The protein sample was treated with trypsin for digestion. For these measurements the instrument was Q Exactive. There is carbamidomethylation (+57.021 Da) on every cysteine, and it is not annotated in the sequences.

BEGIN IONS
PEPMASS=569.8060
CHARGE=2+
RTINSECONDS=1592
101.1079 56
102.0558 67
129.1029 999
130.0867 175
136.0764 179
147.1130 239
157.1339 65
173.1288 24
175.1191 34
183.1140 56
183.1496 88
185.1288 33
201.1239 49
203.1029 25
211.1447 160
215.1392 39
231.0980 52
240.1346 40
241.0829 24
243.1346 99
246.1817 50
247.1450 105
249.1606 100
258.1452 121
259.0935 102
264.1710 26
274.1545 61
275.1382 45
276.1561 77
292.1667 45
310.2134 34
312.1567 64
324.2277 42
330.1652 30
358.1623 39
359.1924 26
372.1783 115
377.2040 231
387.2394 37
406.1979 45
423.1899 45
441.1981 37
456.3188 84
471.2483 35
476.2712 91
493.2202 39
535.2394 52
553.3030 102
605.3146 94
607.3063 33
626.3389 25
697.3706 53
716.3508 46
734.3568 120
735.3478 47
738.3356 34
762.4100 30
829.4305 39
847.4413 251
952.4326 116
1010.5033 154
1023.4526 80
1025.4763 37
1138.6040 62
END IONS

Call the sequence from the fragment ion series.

The precursor sits at m/z 569.8060 with charge 2+, so the neutral mass is 1137.597 Da.

For the y series, read from the C-terminus and start from water plus a proton (19.018):
y1 147.1130: +128.0952 = K
y2 276.1561: +129.0431 = E
y3 377.2040: +101.0479 = T
y4 476.2712: +99.0672 = V
y5 605.3146: +129.0434 = E
y6 734.3568: +129.0422 = E
y7 847.4413: +113.0845 = L/I
y8 1010.5033: +163.0620 = Y
From the end of the y ladder to the whole peptide (MH+): 128.10 = K

b fragments, read from the N-terminus, starting with one proton (1.007):
b2 292.1667: +291.1594 = a gap that may be K + Y (this step gives no order)
b? 762.4100: +470.2433 = an unresolved gap
Going from the last b ion to the whole peptide (MH+ minus water): 358.18 = an unresolved gap

Calculated mass 1137.592 Da; matched peptide KYLEEVTEK. Caveat: nothing in these steps tells L from I.

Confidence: high
What each peak is: y(1)-H2O (129.1029), y(7) (847.4413), y(1) (147.1130), y(3) (377.2040), imm Y (136.0764), y(1)-NH3 (130.0867), y(8) (1010.5033), y(2)-H2O (258.1452), y(6) (734.3568), internal LEE (372.1783), y(5) (605.3146), y(4) (476.2712), y(2) (276.1561), imm E (102.0558), internal EVT-H2O (312.1567), p (1138.6040), b(2)-H2O (274.1545), a(1) (101.1079), internal YLEE (535.2394), y(6)-H2O (716.3508), b(2)-NH3 (275.1382), internal YLE (406.1979), b(2) (292.1667), y(7)-H2O (829.4305), internal EEV (358.1623), b(3)-H2O (387.2394), internal LEEV (471.2483), b(6) (762.4100), internal EVT (330.1652), y(3)-H2O (359.1924), a(2) (264.1710)